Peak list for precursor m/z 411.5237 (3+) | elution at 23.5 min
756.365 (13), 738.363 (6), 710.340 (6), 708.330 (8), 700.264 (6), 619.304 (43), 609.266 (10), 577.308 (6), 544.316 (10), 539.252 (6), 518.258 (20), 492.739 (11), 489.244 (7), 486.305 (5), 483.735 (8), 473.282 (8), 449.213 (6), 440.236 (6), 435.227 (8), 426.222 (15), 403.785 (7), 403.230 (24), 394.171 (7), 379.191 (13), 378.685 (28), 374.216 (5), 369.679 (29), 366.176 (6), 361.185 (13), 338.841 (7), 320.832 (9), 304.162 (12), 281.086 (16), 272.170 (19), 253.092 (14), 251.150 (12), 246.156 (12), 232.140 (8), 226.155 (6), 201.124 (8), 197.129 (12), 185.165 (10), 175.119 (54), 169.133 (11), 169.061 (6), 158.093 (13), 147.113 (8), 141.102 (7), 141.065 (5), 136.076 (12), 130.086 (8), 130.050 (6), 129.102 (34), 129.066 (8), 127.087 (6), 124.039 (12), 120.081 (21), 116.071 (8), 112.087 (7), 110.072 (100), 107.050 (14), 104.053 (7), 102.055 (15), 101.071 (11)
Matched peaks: 102.06 is imm(E), 104.05 is imm(M), 110.07 is imm(H), 112.09 is imm(R-NH3), 158.09 is y1-NH3, 175.12 is y1, 251.15 is int. LH, 304.16 is y2, 366.18 is int. DLH, 369.68 is y6-H2O 2+, 378.69 is y6 2+, 403.23 is y3, 426.22 is y7-H2O 2+, 435.23 is y7 2+, 483.74 is y8-H2O 2+, 492.74 is y8 2+, 518.26 is y4, 619.30 is y5, 756.37 is y6
Proposed sequence: M[+15.9949]TDLHTDVER - 99%
Modified residues: oxidation on M1; Theoretical neutral mass: 1231.5503 Da; Share of listed intensity explained: 50%; Bond coverage: 8 of 9; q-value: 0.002

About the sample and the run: The digest was prepared with trypsin. Instrument and fragmentation method: Q Exactive HF, HCD.